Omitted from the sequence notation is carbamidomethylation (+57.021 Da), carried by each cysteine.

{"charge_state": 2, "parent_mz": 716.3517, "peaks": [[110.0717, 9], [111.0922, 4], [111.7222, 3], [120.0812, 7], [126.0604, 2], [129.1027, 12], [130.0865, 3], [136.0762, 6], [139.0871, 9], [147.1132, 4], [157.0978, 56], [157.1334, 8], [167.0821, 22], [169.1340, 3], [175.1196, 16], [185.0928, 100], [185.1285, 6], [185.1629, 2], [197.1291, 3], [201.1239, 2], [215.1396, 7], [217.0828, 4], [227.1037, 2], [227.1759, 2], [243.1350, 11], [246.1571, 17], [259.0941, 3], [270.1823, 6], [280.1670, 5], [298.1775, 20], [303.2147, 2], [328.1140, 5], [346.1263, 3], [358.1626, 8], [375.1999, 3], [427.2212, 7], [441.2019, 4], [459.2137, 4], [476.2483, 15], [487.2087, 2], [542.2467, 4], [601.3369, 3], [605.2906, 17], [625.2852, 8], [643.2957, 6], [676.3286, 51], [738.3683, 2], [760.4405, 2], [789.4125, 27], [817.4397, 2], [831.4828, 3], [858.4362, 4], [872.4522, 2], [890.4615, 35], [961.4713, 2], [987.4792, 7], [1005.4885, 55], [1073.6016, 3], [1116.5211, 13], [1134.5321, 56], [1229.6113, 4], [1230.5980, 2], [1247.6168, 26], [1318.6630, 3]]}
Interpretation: [+42.0106]-AALEDTLAETEAR
Match confidence: 80%
Marked peaks: a2+ (157.0978), internal AL-CO (157.1334), b2-H2O+ (167.0821), y1+ (175.1196), b2+ (185.0928), internal AL (185.1285), internal TL-H2O (197.1291), internal TL (215.1396), internal DT (217.0828), internal LE (243.1350), y2+ (246.1571), a3+ (270.1823), b3-H2O+ (280.1670), b3+ (298.1775), internal EDT-H2O (328.1140), internal EDT (346.1263), internal LED (358.1626), y3+ (375.1999), b4+ (427.2212), internal LEDT (459.2137), y4+ (476.2483), b5+ (542.2467), y5+ (605.2906), b6-H2O+ (625.2852), b6+ (643.2957), y6+ (676.3286), b7-H2O+ (738.3683), y7+ (789.4125), y8-H2O+ (872.4522), y8+ (890.4615), y9-H2O+ (987.4792), y9+ (1005.4885), y10-H2O+ (1116.5211), y10+ (1134.5321), y11-H2O+ (1229.6113), y11-NH3+ (1230.5980), y11+ (1247.6168), y12+ (1318.6630)

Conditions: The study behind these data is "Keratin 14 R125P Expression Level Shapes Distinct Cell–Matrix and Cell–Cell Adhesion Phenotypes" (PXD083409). The sample was sourced from Homo sapiens. Cells grown 72 h, crosslinked with DTBP, lysed in RIPA, cell bodies washed off, adhesion complexes scraped, acetone-precipitated, in-gel trypsin digested; nanoLC-MS/MS (UltiMate 3000, Q Exactive HF, 60 min gradient), Mascot/Scaffold spectral counting. The sample: material: integrin adhesion complexes from keratinocytes; time: 72 h culture; extract: DTBP-crosslinked integrin adhesion complex isolation, in-gel trypsin digestion. Proteolysis was carried out with trypsin. Run on Q Exactive HF.